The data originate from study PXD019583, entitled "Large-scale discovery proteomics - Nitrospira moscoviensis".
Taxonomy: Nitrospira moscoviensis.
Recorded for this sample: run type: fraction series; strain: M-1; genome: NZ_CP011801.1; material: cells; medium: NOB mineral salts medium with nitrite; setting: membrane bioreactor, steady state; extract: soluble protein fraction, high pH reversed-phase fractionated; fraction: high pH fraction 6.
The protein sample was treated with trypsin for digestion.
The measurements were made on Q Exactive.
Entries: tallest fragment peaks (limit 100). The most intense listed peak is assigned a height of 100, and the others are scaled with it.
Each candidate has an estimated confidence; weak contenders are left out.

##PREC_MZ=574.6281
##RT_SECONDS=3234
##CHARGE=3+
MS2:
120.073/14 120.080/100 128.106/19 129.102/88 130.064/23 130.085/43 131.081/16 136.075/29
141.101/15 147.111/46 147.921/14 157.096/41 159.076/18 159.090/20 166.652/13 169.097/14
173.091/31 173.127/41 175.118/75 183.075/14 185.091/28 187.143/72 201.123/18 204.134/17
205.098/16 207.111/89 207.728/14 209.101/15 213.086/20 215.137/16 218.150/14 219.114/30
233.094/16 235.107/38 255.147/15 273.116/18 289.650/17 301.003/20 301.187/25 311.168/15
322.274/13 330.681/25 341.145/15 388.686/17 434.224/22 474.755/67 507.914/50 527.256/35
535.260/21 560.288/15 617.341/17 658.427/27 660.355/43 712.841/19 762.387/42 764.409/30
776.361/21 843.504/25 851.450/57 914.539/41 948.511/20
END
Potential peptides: {"TGNLKDM[Oxidation]IANLTGTEK": "90%"}
Theoretical neutral mass: 1720.8666 Da; Explained intensity: 20%; Bond coverage: 7 of 15; Taxon: Nitrospira moscoviensis; Observed mass: 1720.862 Da
Matched peaks: 129.102: y1-H2O; 130.085: y1-NH3; 131.081: a2; 147.111: y1; 159.076: b2; 209.101: y4-NH3 2+; 273.116: b3; 388.686: b7 2+; 434.224: y4; 535.260: y5; 762.387: y7; 776.361: b7